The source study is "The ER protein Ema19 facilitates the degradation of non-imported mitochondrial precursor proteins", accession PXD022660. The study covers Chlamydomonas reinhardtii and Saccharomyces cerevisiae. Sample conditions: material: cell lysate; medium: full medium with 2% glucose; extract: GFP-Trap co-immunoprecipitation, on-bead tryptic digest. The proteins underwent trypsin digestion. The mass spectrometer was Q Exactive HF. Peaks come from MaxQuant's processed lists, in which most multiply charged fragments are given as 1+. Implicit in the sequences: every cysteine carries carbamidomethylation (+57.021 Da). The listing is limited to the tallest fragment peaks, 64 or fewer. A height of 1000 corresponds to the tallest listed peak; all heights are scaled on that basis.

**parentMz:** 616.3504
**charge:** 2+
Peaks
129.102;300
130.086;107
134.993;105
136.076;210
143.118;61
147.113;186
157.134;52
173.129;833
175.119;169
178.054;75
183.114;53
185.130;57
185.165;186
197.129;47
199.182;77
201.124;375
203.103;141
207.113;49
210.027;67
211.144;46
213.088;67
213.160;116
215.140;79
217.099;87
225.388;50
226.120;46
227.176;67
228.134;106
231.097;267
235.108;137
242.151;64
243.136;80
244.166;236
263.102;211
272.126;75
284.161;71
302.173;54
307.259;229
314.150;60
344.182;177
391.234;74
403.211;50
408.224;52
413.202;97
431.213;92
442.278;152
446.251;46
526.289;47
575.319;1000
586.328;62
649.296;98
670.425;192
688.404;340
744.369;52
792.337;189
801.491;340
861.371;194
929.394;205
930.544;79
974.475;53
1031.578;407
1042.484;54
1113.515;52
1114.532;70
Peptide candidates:
#1 SITEIIPSFPK, high, 99%
Calculated mass: 1230.6860 Da
Precursor error: +0.2 ppm
Bonds covered: 8 of 10
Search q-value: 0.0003
Peak assignments:
147.113: y1
244.166: y2
391.234: y3
575.319: y5
688.404: y6
801.491: y7
1031.578: y9
201.124: b2
302.173: b3
431.213: b4
129.102: y1-18
130.086: y1-17
183.114: b2-18
284.161: b3-18
413.202: b4-18
526.289: b5-18
173.129: a2
197.129: int(IT-18)
199.182: int(II-28)
203.103: int(TE-28)
207.113: int(SF-28)
211.144: int(IP)
213.088: int(TE-18)
215.140: int(IT)
217.099: int(SF-18)
227.176: int(II)
231.097: int(TE)
235.108: int(SF)
243.136: int(EI)
344.182: int(ITE)